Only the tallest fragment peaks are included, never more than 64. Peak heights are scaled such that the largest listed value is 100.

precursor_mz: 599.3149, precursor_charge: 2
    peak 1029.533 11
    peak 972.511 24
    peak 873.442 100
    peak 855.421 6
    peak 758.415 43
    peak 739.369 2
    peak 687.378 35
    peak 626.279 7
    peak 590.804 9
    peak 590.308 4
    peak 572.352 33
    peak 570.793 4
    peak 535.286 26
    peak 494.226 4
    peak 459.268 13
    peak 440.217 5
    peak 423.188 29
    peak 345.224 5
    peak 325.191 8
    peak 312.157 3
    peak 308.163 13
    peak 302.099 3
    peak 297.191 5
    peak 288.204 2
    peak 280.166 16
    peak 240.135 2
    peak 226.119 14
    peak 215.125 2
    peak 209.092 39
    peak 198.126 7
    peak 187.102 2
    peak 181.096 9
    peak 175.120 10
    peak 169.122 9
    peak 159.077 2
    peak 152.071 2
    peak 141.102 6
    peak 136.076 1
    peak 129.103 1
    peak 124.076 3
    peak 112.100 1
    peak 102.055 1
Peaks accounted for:
| m/z | ion |
|---|---|
| 175.120 | y1+ +R |
| 288.204 | y2+ +L |
| 345.224 | y3+ +G |
| 459.268 | y4+ +N |
| 572.352 | y5+ +I |
| 687.378 | y6+ +D |
| 758.415 | y7+ +A |
| 440.217 | b4+ |
| 626.279 | b6+ +AD |
| 739.369 | b7+ +I |
| 423.188 | b4-NH3+ |
| 494.226 | b5-NH3+ |
| 590.308 | prec-H2O++ |
| 590.804 | prec-NH3++ |
| 102.055 | immonium E |
Candidate sequences:
1. [+26.0157]-QGVEADINGLR - 0.65
Neutral mass: 1196.615 Da

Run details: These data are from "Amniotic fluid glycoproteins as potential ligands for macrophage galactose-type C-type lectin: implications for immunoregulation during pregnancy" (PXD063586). Sample from Homo sapiens. The study tests whether human amniotic fluid glycoproteins bind the macrophage galactose-type C-type lectin (MGL, CLEC10A), a possible immunoregulatory route during pregnancy. Amniotic fluid proteins were isolated by MGL pull-down and by the GalNAc-binding lectins WFL and VVL, and identified by LC-MS/MS. MGL-isolated proteins were also separated by gel into fractions. Conditions of this sample: material: amniotic fluid. The protein sample was treated with trypsin for digestion. Spectrometer: Orbitrap Exploris 480.